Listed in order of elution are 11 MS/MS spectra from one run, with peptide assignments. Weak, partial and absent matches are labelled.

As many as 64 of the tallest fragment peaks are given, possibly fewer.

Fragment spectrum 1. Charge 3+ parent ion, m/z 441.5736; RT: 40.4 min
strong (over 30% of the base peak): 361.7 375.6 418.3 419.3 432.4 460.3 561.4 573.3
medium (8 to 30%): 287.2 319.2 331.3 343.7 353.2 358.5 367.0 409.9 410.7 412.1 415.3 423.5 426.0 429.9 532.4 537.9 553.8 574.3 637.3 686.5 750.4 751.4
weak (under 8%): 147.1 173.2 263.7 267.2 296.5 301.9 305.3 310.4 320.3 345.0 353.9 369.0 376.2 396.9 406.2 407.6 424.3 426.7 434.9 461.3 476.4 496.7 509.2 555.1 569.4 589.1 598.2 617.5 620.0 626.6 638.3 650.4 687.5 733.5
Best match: ANH(cam)EQIIEAIK, probability 0.50; else ANHE(cam)QIIEAIK, probability 0.20
These differ only in where the modification sits.
Assignments for the leading candidate: 147.1 (y1), 287.2 (y5^2+), 319.2 (b5^2+), 331.3 (y3), 343.7 (y6^2+), 375.6 (b6^2+), 418.3 (y10^3+), 432.4 (b7^2+), 460.3 (y4), 461.3 (y4 iso1), 509.2 (b4), 532.4 (b9^2+), 569.4 (y9^2+), 573.3 (y5), 574.3 (y5 iso1), 637.3 (b5), 638.3 (b5 iso1), 686.5 (y6), 687.5 (y6 iso1), 750.4 (b6), 751.4 (b6 iso1)

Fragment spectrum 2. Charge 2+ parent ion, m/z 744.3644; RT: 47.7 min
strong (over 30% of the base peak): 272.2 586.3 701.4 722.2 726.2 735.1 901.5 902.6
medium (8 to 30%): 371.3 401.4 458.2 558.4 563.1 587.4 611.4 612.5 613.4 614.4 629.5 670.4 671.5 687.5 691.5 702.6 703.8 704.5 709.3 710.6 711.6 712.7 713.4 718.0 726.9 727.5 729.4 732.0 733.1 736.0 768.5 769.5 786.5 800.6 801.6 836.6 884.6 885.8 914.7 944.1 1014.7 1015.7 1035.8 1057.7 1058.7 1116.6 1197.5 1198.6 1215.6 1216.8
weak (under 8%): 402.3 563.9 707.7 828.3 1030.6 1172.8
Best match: NDENITVNESVPR isolated at M+1, probability 0.99
Assignments: 272.2 (y2), 371.3 (y3), 458.2 (y4), 558.4 (a5), 586.3 (b5), 587.4 (y5), 629.5 (y11^2+), 670.4 (b6-17), 701.4 (y6), 702.6 (y6 iso1), 735.1 (precursor-18^2+), 768.5 (b7-18), 786.5 (b7), 800.6 (y7), 801.6 (y7 iso1), 884.6 (y8-17), 901.5 (y8), 902.6 (y8 iso1), 1014.7 (y9), 1015.7 (y9 iso1), 1116.6 (b10), 1198.6 (b11-17), 1215.6 (b11), 1216.8 (b11 iso1)

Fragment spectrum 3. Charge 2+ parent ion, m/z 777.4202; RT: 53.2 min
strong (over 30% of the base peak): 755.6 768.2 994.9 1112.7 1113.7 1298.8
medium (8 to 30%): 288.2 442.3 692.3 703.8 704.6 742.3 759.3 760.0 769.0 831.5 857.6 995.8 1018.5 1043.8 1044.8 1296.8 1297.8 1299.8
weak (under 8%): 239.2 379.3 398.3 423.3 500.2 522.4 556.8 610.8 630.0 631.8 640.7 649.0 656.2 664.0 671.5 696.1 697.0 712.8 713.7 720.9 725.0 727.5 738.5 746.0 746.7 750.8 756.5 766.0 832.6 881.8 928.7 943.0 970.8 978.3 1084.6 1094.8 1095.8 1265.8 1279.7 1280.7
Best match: (+26)-TKGEPGTGNIVEAVR, probability 0.25
Assignments: 239.2 (b2-17), 442.3 (b4), 522.4 (b5-17), 768.2 (precursor-18^2+), 857.6 (y8), 1094.8 (y11-18), 1112.7 (y11), 1113.7 (y11 iso1), 1298.8 (y13), 1299.8 (y13 iso1)

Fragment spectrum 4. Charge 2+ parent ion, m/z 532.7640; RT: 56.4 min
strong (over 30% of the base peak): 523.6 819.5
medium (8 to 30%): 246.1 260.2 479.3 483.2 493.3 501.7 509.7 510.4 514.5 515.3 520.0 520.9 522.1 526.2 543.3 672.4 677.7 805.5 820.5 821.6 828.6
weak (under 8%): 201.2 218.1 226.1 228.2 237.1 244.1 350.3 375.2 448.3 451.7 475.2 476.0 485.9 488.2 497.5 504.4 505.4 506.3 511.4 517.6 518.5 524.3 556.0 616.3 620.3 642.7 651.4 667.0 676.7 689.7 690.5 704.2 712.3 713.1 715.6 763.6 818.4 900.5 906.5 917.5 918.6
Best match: (cam)-TSFEPADLK, probability 0.75
Assignments: 218.1 (a2), 228.2 (b2-18), 246.1 (b2), 260.2 (y2), 522.1 (b4), 523.6 (precursor-18^2+), 526.2 (y5-17), 543.3 (y5), 672.4 (y6), 805.5 (b7), 819.5 (y7), 820.5 (y7 iso1), 900.5 (b8-18), 906.5 (y8)

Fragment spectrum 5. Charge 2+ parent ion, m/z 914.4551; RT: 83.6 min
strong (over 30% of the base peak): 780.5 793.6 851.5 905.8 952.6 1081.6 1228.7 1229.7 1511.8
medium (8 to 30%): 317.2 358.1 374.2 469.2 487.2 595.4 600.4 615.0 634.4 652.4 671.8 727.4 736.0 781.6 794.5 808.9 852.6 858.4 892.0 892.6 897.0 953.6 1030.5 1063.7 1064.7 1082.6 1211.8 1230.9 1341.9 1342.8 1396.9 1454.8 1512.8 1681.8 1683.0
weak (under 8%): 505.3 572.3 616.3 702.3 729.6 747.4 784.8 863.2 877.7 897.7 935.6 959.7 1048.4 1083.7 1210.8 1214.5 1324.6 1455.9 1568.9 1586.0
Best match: IEDELFETAK(cam)YDGIK, probability 0.55; else IEDELFETAKYD(cam)GIK, probability 0.15
These differ only in where the modification sits.
Assignments for the leading candidate: 317.2 (y3), 358.1 (b3), 469.2 (b4-18), 487.2 (b4), 572.3 (a5), 595.4 (y5), 600.4 (b5), 615.0 (y10^2+), 729.6 (b6-18), 736.0 (y12^2+), 747.4 (b6), 780.5 (y6), 781.6 (y6 iso1), 793.6 (y13^2+), 851.5 (y7), 852.6 (y7 iso1), 858.4 (b7-18 or y14^2+), 905.8 (precursor-18^2+), 935.6 (y8-17), 952.6 (y8), 953.6 (y8 iso1), 959.7 (b8-18), 1030.5 (b9-18), 1048.4 (b9), 1081.6 (y9), 1082.6 (y9 iso1), 1210.8 (y10-18), 1228.7 (y10), 1229.7 (y10 iso1), 1324.6 (y11-17), 1341.9 (y11), 1342.8 (y11 iso1), 1396.9 (b11), 1511.8 (b12), 1512.8 (b12 iso1), 1586.0 (y13), 1681.8 (b14), 1683.0 (b14 iso1)

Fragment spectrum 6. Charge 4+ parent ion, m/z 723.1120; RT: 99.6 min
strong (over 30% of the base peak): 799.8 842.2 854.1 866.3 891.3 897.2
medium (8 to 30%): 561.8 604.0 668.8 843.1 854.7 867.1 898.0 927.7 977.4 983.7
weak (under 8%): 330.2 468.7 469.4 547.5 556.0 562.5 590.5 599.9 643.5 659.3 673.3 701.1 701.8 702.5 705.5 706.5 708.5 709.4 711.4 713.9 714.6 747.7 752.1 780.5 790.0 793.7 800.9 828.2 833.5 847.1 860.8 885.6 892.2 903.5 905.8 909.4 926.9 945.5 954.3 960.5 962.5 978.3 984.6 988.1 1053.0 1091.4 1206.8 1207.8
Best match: SLEYGVHHLGLPNGESFDLDYIKER isolated at M+1, probability 0.95; else SLEYGVHHLGLPN(deam)GESFDLDYIKER, probability 0.05
A deamidated peptide is hard to tell from a heavier isotope of the unmodified one.
Assignments for the leading candidate: 330.2 (b3), 561.8 (y14^3+), 604.0 (b11^2+), 708.5 (y5), 799.8 (y21^3+), 842.2 (y14^2+), 854.1 (y22^3+), 897.2 (y23^3+), 926.9 (y16^2+), 977.4 (b18^2+), 983.7 (y17^2+), 1206.8 (b11), 1207.8 (b11 iso1)

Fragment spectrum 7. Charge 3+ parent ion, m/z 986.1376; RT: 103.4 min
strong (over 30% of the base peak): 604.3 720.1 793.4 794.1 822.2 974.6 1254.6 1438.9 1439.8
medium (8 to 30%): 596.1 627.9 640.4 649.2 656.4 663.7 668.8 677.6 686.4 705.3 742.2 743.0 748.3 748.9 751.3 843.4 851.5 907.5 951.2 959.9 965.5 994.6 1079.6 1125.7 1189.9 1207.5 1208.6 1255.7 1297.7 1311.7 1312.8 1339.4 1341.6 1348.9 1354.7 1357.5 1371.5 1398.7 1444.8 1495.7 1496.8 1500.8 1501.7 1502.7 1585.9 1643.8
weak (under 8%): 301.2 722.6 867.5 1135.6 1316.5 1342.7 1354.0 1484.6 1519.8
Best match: none found

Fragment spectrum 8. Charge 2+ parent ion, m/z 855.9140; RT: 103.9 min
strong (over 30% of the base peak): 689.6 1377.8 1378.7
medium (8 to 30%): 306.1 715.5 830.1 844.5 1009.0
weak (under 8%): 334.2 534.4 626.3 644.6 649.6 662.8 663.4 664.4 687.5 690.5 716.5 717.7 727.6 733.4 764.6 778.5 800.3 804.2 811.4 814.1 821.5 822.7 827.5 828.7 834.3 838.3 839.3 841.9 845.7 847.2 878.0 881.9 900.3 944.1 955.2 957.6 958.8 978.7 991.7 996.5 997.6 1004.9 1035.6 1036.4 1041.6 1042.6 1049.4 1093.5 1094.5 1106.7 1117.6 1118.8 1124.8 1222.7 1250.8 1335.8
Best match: (cam)-YIPYC(cam)IEPSLGADR, probability 0.40
Assignments: 306.1 (a2), 334.2 (b2), 689.6 (y12^2+), 715.5 (y7), 716.5 (y7 iso1), 844.5 (y8), 845.7 (y8 iso1), 957.6 (y9), 996.5 (b7), 1093.5 (b8), 1117.6 (y10), 1377.8 (y12), 1378.7 (y12 iso1)

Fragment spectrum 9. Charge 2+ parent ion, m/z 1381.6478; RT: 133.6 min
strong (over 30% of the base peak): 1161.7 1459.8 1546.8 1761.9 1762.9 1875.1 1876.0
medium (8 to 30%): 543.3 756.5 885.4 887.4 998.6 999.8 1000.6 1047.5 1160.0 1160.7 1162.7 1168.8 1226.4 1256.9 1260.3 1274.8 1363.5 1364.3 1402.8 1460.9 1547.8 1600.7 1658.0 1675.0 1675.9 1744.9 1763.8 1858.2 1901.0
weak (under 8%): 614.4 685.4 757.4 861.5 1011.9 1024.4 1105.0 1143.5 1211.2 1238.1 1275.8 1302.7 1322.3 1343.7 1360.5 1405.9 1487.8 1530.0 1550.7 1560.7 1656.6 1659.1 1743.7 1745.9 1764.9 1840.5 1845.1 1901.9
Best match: YFDQDAFLSQSGQLYLEAAAMAHGK isolated at M+1, probability 0.98
Assignments: 543.3 (y5), 614.4 (y6), 685.4 (y7), 756.5 (y8), 757.4 (y8 iso1), 885.4 (y9), 887.4 (b7), 998.6 (y10), 999.8 (y10 iso1), 1011.9 (y19^2+), 1161.7 (y11), 1162.7 (y11 iso1), 1168.8 (y22^2+), 1226.4 (y23^2+), 1274.8 (y12), 1275.8 (y12 iso1), 1302.7 (b11), 1402.8 (y13), 1459.8 (y14), 1460.9 (y14 iso1), 1487.8 (b13), 1546.8 (y15), 1547.8 (y15 iso1), 1600.7 (b14), 1658.0 (y16-17), 1659.1 (y16-17 iso1), 1675.0 (y16), 1675.9 (y16 iso1), 1744.9 (y17-17), 1761.9 (y17), 1762.9 (y17 iso1), 1875.1 (y18), 1876.0 (y18 iso1)

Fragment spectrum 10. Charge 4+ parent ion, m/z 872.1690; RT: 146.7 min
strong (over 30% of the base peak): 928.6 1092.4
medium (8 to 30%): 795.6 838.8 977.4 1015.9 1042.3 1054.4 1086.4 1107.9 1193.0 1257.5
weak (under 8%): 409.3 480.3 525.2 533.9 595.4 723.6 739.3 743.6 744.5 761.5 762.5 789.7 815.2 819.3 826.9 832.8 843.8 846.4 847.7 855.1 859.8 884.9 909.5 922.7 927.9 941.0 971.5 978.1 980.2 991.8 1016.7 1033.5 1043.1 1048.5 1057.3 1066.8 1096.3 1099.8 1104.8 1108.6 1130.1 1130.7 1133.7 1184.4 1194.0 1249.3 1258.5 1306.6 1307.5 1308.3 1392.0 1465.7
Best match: VLNDDFGLVEGLMTTIHAYTGD(cam)QNTQDAPHR, probability 0.35; else VLNDDFGLVEGLMTTIH(cam)AYTGDQNTQDAPHR, probability 0.30
These differ only in where the modification sits.
Assignments for the leading candidate: 409.3 (y3), 480.3 (y4), 595.4 (y5), 795.6 (y21^3+), 838.8 (y22^3+), 928.6 (b17^2+), 941.0 (y16^2+), 977.4 (y26^3+), 991.8 (y17^2+), 1015.9 (y27^3+), 1042.3 (y18^2+), 1048.5 (y9-18), 1107.9 (y19^2+), 1193.0 (y21^2+), 1257.5 (y22^2+), 1306.6 (y23^2+)

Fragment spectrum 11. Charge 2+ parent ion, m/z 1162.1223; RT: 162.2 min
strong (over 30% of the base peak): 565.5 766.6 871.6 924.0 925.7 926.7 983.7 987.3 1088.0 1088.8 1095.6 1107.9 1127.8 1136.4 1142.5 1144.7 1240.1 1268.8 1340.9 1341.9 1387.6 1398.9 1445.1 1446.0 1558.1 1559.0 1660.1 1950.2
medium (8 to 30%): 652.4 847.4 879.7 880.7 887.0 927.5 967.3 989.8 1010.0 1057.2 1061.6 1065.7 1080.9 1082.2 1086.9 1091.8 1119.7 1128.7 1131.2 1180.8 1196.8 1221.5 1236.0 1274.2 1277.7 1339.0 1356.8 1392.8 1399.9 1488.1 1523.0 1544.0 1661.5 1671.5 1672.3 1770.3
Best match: (+26)-VLINVVNFYENLLNNYKEV, probability 0.40
Assignments: 565.5 (b5), 652.4 (y5), 766.6 (y6), 879.7 (y7), 925.7 (b8), 926.7 (b8 iso1), 1088.8 (b9), 1236.0 (y10), 1398.9 (y11), 1399.9 (y11 iso1), 1445.1 (b12), 1446.0 (b12 iso1), 1558.1 (b13), 1660.1 (y13)

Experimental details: The analysed material came from Staphylococcus aureus subsp. aureus str. Newman. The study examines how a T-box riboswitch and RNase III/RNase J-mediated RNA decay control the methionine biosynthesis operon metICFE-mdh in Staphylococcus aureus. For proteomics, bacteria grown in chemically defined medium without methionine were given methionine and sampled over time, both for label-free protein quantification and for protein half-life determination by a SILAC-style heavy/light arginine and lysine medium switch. Conditions of this sample: strain: Newman; material: cells; medium: chemically defined medium without methionine; treatment: methionine addition after methionine deprivation; dose: 10 mM methionine; time: 240 min after methionine addition; method: Orbitrap Elite, label-free. Digestion protease: trypsin. How were the ions fragmented? By CID. Expect fragment mass errors of up to 0.5 m/z.